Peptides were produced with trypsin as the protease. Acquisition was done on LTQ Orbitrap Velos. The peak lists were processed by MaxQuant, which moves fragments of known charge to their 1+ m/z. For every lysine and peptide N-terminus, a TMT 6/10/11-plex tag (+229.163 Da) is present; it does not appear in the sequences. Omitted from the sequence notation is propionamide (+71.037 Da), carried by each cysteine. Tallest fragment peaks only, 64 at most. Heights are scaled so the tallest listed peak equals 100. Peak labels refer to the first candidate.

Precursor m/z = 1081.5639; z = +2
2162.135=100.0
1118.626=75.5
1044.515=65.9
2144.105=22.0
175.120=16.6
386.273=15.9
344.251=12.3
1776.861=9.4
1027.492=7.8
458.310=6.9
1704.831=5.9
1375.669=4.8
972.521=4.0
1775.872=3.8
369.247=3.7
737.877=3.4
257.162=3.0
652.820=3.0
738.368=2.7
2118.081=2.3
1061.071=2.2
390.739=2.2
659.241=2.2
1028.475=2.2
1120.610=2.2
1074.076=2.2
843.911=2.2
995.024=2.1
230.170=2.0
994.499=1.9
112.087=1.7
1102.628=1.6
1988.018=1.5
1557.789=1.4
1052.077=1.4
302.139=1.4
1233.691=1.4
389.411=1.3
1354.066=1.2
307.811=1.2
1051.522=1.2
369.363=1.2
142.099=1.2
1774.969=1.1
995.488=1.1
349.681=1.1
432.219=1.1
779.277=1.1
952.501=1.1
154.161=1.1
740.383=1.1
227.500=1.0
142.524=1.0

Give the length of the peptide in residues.
It has 17 residues.

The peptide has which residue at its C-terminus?
Arginine (R)

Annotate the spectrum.
175.12 -> y1; 458.31 -> y4; 1118.63 -> y10; 1776.86 -> y16; 386.27 -> b1; 1044.52 -> b7; 652.82 -> b9++; 1375.67 -> b10; 737.88 -> b11++; 1704.83 -> b13; 1775.87 -> b14; 1988.02 -> b16; 257.16 -> y2-NH3; 1027.49 -> b7-NH3; 1557.79 -> b12-H2O; 843.91 -> b13-H2O++; 2162.14 -> parent; 302.14 -> internal TEA; 112.09 -> Imm-R-NH3; 230.17 -> intact tag

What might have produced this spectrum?
#1 RPSANCDPYAVTEAIVR (0.99)